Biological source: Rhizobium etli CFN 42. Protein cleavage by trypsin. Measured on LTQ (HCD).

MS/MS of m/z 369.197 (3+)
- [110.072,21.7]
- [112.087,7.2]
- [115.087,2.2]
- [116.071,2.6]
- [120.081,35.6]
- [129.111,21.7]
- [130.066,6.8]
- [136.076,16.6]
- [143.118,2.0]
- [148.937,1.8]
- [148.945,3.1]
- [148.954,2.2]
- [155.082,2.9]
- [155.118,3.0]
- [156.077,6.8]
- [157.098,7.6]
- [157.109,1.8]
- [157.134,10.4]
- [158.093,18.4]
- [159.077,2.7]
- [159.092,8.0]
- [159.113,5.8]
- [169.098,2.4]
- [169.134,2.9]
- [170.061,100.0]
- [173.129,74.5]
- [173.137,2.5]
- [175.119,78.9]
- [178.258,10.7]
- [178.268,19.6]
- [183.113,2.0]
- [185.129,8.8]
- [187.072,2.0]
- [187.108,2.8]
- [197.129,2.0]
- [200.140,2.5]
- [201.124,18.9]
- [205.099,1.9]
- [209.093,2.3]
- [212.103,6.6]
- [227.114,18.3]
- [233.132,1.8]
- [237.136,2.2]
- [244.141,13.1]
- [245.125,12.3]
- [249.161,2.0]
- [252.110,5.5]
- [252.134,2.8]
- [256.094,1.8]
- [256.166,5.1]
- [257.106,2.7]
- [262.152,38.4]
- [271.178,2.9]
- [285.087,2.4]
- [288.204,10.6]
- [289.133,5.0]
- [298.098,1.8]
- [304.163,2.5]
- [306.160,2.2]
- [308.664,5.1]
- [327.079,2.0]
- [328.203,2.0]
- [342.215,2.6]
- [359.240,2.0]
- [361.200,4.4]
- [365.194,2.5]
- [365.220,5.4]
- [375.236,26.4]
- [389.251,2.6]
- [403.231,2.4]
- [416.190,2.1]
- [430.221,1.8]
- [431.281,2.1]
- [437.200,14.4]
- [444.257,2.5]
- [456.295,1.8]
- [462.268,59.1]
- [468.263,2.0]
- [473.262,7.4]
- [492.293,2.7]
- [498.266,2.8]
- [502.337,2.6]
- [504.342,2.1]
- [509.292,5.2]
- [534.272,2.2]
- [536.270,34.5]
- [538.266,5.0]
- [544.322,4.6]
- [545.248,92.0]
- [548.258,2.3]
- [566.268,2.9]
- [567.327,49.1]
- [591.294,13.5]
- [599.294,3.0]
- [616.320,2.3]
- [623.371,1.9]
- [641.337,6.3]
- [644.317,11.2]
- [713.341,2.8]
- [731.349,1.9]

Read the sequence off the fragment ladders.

The precursor at m/z 369.197 with charge 3+ has a neutral mass of 1104.569 Da.

y ions, from the C-terminus, starting at water plus a proton (19.018):
y1 175.119: +156.101 = R
y2 262.152: +87.033 = S
y3 375.236: +113.084 = L/I
y4 462.268: +87.032 = S
MH+ exceeds the last y ion by 643.31, corresponding to a gap, left open

Reading from the N-terminal end, the b series starts at a proton (1.007):
b2 244.141: +243.134 = a gap (could be D + K, or R + S, in either order)
b3 430.221: +186.080 = W
b4 545.248: +115.027 = D
b5 644.317: +99.069 = V
b6 731.349: +87.032 = S
Whole peptide (MH+, less water) minus the last b ion: 356.22 = a gap, left open

Partial sequence: [243.134]WDVSLSR. L stands for leucine or isoleucine, which have the same mass.

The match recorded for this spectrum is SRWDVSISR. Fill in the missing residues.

SR weighs 243.133, for the gap of 243.134.
Peptide mass: 1104.568 Da (calculated).

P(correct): 99%
Assigned peaks:
175.12 y(1)
262.15 y(2)
375.24 y(3)
462.27 y(4)
244.14 b(2)
430.22 b(3)
545.25 b(4)
644.32 b(5)
731.35 b(6)
157.11 y(1)-H2O
158.09 y(1)-NH3
245.13 y(2)-NH3
444.26 y(4)-H2O
227.11 b(2)-NH3
713.34 b(6)-H2O
616.32 a(5)
112.09 R-NH3 immonium
159.09 W immonium